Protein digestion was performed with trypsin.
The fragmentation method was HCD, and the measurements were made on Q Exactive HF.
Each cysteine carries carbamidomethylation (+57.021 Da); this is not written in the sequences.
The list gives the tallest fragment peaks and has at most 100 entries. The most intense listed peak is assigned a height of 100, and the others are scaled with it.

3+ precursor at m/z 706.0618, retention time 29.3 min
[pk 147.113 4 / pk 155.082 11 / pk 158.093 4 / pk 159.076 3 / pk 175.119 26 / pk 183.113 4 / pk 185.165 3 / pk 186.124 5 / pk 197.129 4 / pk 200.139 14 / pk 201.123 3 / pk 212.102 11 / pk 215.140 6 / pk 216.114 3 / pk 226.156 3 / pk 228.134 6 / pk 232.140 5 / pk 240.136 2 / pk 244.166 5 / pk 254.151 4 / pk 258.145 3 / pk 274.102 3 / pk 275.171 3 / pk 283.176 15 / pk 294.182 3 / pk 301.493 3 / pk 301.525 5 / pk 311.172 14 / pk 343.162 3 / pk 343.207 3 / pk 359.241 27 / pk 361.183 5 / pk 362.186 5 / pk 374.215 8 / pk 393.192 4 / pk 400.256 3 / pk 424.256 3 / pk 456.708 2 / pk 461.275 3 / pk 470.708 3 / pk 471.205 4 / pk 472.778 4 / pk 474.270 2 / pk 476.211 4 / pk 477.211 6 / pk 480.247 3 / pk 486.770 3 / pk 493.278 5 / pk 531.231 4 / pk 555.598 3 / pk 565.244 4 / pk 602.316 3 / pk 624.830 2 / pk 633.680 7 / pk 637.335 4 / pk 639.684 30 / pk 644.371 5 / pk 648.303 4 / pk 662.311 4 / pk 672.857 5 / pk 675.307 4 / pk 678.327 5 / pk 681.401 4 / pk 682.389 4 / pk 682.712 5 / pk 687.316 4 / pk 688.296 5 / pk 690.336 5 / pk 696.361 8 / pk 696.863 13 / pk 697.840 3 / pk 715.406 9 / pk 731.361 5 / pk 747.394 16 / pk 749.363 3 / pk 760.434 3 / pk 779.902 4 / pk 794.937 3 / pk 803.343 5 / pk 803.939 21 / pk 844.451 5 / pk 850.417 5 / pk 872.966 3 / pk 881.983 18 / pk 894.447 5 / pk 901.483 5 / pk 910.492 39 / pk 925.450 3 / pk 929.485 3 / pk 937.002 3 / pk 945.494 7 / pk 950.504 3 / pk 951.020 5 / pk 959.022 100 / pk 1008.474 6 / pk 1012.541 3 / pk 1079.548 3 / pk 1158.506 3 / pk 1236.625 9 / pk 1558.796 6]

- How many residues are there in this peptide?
  21 amino acid residues.

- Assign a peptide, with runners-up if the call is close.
    AKPGGVLTRPGHTEAAVDLAR (confidence 0.99)

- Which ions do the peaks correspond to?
  int PG 155.082 | y1-NH3 158.093 | y1 175.119 | b2-NH3 183.113 | int LT-H2O 197.129 | b2 200.139 | int PGG 212.102 | int LT 215.140 | int KP 226.156 | int KPG 283.176 | int PGGV 311.172 | y3 359.241 | int PGGVL 424.256 | y4 474.270 | b6-NH3 493.278 | y19+++ 639.684 | y6 644.371 | y13++ 696.863 | y7 715.406 | y14++ 747.394 | y15-H2O++ 794.937 | y15++ 803.939 | y8 844.451 | y17-H2O++ 872.966 | y17++ 881.983 | y18-H2O++ 901.483 | y18++ 910.492 | y9 945.494 | y19-NH3++ 950.504 | y19++ 959.022 | y12 1236.625
Likely interfering peptide: TGDQGTTALGDMSR (2+), giving b2 159.076 | b3 274.102 | y3 393.192 | y5 565.244 | y6 678.327 | y7 749.363 | y10 1008.474